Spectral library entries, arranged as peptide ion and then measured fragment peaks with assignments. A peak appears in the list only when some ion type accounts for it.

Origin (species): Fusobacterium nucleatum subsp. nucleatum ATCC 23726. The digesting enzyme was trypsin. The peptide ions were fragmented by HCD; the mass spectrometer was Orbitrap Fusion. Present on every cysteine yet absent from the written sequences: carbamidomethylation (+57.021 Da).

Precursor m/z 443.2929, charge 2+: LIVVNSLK
129.102 / 30 = y1-H2O
130.086 / 10 = y1-NH3
147.113 / 26 = y1
199.181 / 100 = a2
227.176 / 21 = b2
242.187 / 3 = y2-H2O
260.197 / 15 = y2
297.156 / 6 = int NSL-H2O
301.151 / 11 = int VNS
313.188 / 11 = int VVN
315.167 / 8 = int NSL
329.219 / 3 = y3-H2O
347.230 / 23 = y3
400.220 / 13 = int VVNS
414.236 / 4 = int VNSL
461.273 / 26 = y4
543.316 / 2 = y5-NH3
560.341 / 22 = y5
641.399 / 2 = y6-H2O
642.385 / 2 = y6-NH3
659.409 / 40 = y6
772.494 / 5 = y7
Posterior probability: 0.99

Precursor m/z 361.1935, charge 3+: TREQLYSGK
112.087 / 9 = imm R-NH3
129.102 / 94 = y1-H2O
130.086 / 39 = y1-NH3
136.076 / 100 = imm Y
147.113 / 58 = y1
186.124 / 23 = y2-H2O
187.108 / 7 = y2-NH3
204.135 / 55 = y2
241.130 / 39 = b2-NH3
258.157 / 27 = b2
291.167 / 67 = y3
306.160 / 9 = b5-NH3^2+
359.204 / 15 = a3
369.189 / 7 = b3-H2O
370.172 / 5 = b3-NH3
387.200 / 28 = b3
414.211 / 5 = int REQ
436.220 / 5 = y4-H2O
454.234 / 22 = y4
487.263 / 33 = a4
497.248 / 5 = b4-H2O
515.258 / 49 = b4
Posterior probability: 0.99

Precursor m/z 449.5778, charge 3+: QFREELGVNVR
120.081 / 45 = imm F
129.102 / 34 = int GV-CO
157.097 / 7 = int GV
158.093 / 9 = y1-NH3
175.119 / 39 = y1
186.124 / 16 = int VN-CO
207.617 / 3 = b3-H2O^2+
214.119 / 14 = int VN
257.161 / 10 = y2-NH3
259.108 / 4 = b2-NH3
271.141 / 14 = int GVN
272.138 / 8 = b4-H2O^2+
274.188 / 15 = y2
336.659 / 20 = b5-H2O^2+
371.205 / 18 = y3-NH3
388.231 / 61 = y3
393.202 / 4 = b6-H2O^2+
415.210 / 17 = b3-NH3
421.712 / 10 = b7-H2O^2+
443.575 / 10 = prec-H2O^3+
487.300 / 23 = y4
527.295 / 5 = y5-NH3
536.300 / 5 = y9^2+
543.269 / 3 = b4-H2O
544.252 / 27 = b4-NH3
544.321 / 100 = y5
561.279 / 4 = b4
562.265 / 3 = int FREE
609.834 / 12 = y10^2+
657.405 / 15 = y6
662.327 / 16 = a5
672.311 / 7 = b5-H2O
673.295 / 55 = b5-NH3
690.321 / 17 = b5
842.417 / 6 = b7-H2O
843.402 / 17 = b7-NH3
860.428 / 6 = b7
915.487 / 5 = y8
Posterior probability: 0.99

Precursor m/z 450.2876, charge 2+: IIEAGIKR
101.107 / 2 = imm K
102.055 / 19 = imm E
158.093 / 3 = y1-NH3
175.119 / 41 = y1
199.181 / 69 = a2
227.176 / 17 = b2
258.109 / 4 = int EAG
272.682 / 4 = y5^2+
286.188 / 10 = y2-NH3
303.215 / 5 = y2
328.199 / 9 = y6-H2O^2+
356.219 / 3 = b3
371.194 / 3 = int IEAG
393.746 / 5 = y7^2+
416.297 / 3 = y3
473.320 / 18 = y4
527.331 / 3 = y5-NH3
544.357 / 45 = y5
655.390 / 10 = y6-H2O
673.399 / 100 = y6
786.484 / 20 = y7
Posterior probability: 0.99

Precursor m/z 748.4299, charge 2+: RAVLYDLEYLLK
129.102 / 40 = y1-H2O
130.086 / 23 = y1-NH3
136.076 / 91 = imm Y
147.113 / 38 = y1
242.187 / 6 = y2-H2O
260.197 / 29 = y2
373.282 / 10 = y3
440.299 / 6 = b4
536.346 / 7 = y4
603.364 / 6 = b5
701.364 / 8 = b6-NH3
718.391 / 62 = b6
831.475 / 22 = b7
932.522 / 13 = a8
943.491 / 9 = b8-NH3
960.517 / 100 = b8
1095.585 / 24 = a9
1123.580 / 55 = b9
1208.670 / 36 = a10
1236.665 / 32 = b10
1321.753 / 10 = y11-H2O
1349.749 / 7 = b11
Posterior probability: 0.99

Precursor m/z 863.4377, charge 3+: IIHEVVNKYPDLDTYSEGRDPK
199.181 / 16 = a2
213.087 / 14 = int PD
226.155 / 17 = y2-H2O
229.119 / 4 = int EV
239.114 / 9 = int HE-CO
243.146 / 12 = int NK
244.166 / 100 = y2
249.099 / 7 = int HE-H2O
251.151 / 7 = int IH
267.109 / 30 = int HE
326.172 / 4 = int PDL
346.225 / 8 = b3-H2O
348.167 / 14 = int HEV-H2O
364.235 / 43 = b3
366.178 / 20 = int HEV
380.194 / 6 = int IHE
406.210 / 6 = int NKY
441.199 / 10 = int PDLD
465.246 / 13 = int HEVV
479.262 / 7 = int IHEV
493.278 / 42 = b4
505.278 / 7 = int VNKY
564.350 / 5 = a5
572.316 / 16 = y5
592.347 / 25 = b5
691.416 / 15 = b6
701.358 / 9 = y6
746.851 / 7 = y13^2+
788.051 / 6 = y20^3+
788.390 / 32 = y7
805.457 / 11 = b7
933.555 / 5 = b8
949.450 / 4 = y16^2+
951.455 / 19 = y8
1048.521 / 5 = y18^2+
1052.501 / 30 = y9
1078.606 / 8 = b9-H2O
1096.615 / 6 = b9
1167.529 / 19 = y10
1173.074 / 9 = b20^2+
1280.613 / 18 = y11
1395.639 / 8 = y12
1474.685 / 6 = y13-H2O
1475.679 / 6 = y13-NH3
1492.693 / 55 = y13
1638.738 / 5 = y14-NH3
1655.749 / 15 = y14
Posterior probability: 0.99